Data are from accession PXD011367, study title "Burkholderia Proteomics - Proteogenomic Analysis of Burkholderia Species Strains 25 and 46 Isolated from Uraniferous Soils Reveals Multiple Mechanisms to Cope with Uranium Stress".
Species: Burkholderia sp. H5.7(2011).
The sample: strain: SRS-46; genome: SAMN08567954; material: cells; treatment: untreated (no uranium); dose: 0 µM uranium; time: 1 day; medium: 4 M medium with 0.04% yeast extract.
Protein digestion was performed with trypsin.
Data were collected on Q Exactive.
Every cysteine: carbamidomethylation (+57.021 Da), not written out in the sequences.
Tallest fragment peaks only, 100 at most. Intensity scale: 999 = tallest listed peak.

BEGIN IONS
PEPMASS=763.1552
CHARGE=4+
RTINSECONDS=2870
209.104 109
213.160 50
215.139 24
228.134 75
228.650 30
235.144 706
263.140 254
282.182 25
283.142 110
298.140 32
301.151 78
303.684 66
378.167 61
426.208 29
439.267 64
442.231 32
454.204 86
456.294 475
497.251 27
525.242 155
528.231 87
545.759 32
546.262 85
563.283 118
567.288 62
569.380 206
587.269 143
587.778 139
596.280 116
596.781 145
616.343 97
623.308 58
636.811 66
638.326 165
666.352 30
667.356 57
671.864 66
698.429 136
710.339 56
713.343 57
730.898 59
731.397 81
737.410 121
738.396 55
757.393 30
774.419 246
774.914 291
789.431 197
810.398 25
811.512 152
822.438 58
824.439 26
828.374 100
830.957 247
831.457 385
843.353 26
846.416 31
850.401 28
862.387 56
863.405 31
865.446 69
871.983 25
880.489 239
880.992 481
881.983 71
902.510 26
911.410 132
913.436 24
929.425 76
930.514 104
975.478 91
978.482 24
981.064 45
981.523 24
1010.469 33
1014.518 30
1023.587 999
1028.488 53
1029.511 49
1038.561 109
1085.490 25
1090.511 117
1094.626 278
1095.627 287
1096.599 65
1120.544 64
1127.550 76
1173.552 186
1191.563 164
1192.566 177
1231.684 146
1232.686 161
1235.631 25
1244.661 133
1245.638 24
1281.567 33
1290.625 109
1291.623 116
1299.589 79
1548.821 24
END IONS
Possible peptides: {"YVDGKPDSIDTVVLSTQHAPDIELPALR": "very high"}
Modifications: none
Calculated mass: 3048.5768 Da
Precursor mass error: +4.9 ppm
Share of listed intensity explained: 72%
Bonds covered: 18 of 27
Measured neutral mass: 3048.592 Da
Order not fixed by the main ion series: Y1-V2, G4-K5, P6-S8, T16-Q17, P20-D21, P25-R28
Assignments:
- y(4), 456.294
- y(4)²⁺, 228.650
- y(5), 569.380
- y(6), 698.429
- y(7), 811.512
- y(9), 1023.587
- y(10), 1094.626
- y(11), 1231.684
- y(11)²⁺, 616.343
- y(13)²⁺, 730.898
- y(14)²⁺, 774.419
- y(15)²⁺, 830.957
- y(16)²⁺, 880.489
- b(2), 263.140
- b(3), 378.167
- b(5), 563.283
- b(8), 862.387
- b(9), 975.478
- b(10), 1090.511
- b(10)²⁺, 545.759
- b(11), 1191.563
- b(11)²⁺, 596.280
- b(12), 1290.625
- b(18)²⁺, 978.482
- b(24)³⁺, 865.446
- y(4)-NH3, 439.267
- y(12)-NH3²⁺, 671.864
- y(15)-NH3²⁺, 822.438
- y(16)-NH3²⁺, 871.983
- y(23)-NH3²⁺, 1235.631
- b(5)-NH3, 546.262
- b(11)-H2O, 1173.552
- b(11)-H2O²⁺, 587.269
- b(11)-NH3²⁺, 587.778
- b(12)-H2O²⁺, 636.811
- a(2), 235.144
- internal HA, 209.104
- internal VL, 213.160
- internal LPA, 282.182
- internal DGK, 301.151
- internal STQH, 454.204
- internal PDSID, 528.231
- b(11)²⁺ 13C, 596.781
- y(13)²⁺ 13C, 731.397
- y(15)²⁺ 13C, 831.457
- y(16)²⁺ 13C, 880.992
- y(10) 13C, 1095.627
- b(11) 13C, 1192.566
- y(11) 13C, 1232.686
- b(12) 13C, 1291.623